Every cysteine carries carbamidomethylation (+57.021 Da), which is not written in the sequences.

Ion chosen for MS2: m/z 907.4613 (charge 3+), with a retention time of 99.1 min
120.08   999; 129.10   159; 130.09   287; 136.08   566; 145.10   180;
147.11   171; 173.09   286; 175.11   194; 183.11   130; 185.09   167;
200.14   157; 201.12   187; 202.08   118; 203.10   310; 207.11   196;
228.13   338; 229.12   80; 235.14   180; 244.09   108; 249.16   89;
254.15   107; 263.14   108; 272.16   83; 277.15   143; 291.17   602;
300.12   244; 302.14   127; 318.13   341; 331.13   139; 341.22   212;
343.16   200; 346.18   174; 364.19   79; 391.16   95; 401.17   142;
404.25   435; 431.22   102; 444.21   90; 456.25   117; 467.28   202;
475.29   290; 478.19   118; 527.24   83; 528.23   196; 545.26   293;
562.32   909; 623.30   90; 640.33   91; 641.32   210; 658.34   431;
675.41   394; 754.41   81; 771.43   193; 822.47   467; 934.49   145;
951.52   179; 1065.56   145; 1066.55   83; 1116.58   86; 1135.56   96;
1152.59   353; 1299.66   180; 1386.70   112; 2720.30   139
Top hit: TTDLNIIYVTAESFSNEFISALGSK
Probability: 99%
Modified residues: none
Formula: C122H190N28O42
Intensity explained: 93%
Bond coverage: 19 of 24
Protein match: Chromosomal replication initiator protein DnaA (dnaA, A0A0B7GSL8)
Position in protein: 181-205
Order taken from the database: V9-E12, G23-S24
Explained peaks: imm(F) 120.08; y1-18 129.10; y1-17 130.09; imm(Y) 136.08; int. TA-28 145.10; y1 147.11; int. TA 173.09; a2 175.11; int. VT-18 183.11; b2-18 185.09; int. LN-28 200.14; int. VT 201.12; int. SN 202.08; b2 203.10; int. LN 228.13; int. DL 229.12; int. YV-28 235.14; int. NE 244.09; int. IY-28 249.16; int. VTA-18 254.15; int. YV 263.14; int. VTA 272.16; int. IY 277.15; y3 291.17; b3-18 300.12; int. TAE 302.14; b3 318.13; int. SNE 331.13; int. LNI 341.22; int. DLN 343.16; int. YVT-18 346.18; int. YVT 364.19; int. NEF 391.16; y4 404.25; b4 431.22; int. TDLN 444.21; int. DLNI 456.25; y5 475.29; int. FSNE 478.19; b5-18 527.24; b5-17 528.23; b5 545.26; y6 562.32; b6-18 640.33; b6-17 641.32; b6 658.34; y7 675.41; b7-17 754.41; b7 771.43; y8 822.47; b8 934.49; y9 951.52; y10 1065.56; y11-17 1135.56; y11 1152.59; y12 1299.66; y13 1386.70

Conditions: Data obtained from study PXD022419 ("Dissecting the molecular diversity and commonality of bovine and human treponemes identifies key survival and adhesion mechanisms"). The sample: material: cell pellet. Enzyme: trypsin. Which instrument? Q Exactive.